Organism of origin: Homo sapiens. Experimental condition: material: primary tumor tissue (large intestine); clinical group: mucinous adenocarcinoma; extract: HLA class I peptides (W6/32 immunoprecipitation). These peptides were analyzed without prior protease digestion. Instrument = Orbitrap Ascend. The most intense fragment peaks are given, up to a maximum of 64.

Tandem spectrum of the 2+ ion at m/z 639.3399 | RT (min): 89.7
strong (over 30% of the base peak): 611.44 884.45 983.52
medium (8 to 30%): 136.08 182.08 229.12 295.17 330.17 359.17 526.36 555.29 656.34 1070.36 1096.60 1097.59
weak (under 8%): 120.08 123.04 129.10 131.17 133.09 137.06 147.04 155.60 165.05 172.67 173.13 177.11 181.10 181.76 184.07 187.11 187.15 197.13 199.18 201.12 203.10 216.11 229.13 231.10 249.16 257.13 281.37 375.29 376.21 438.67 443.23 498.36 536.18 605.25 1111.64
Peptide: RSDPVTLDVLY
Chance of being right: 99%
Mods: none | Mass error: -0.8 ppm | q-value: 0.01 | Protein match: Cell adhesion molecule CEACAM5 (CEACAM5, P06731) | Location: 581-591 | Protein's organism: Homo sapiens | Neutral mass: 1276.665 Da | Residues the ladder does not order: R1-D3, P4-V5, L7-D8
Marked peaks:
182.08  y1
295.17  y2
359.17  b3
555.29  b5
656.34  b6
884.45  b8
983.52  b9
1096.60  b10
376.21  b7-H2O^2
173.13  internal VT-CO
197.13  internal PV
201.12  internal VT
229.12  internal LD
330.17  internal TLD
136.08  Y immonium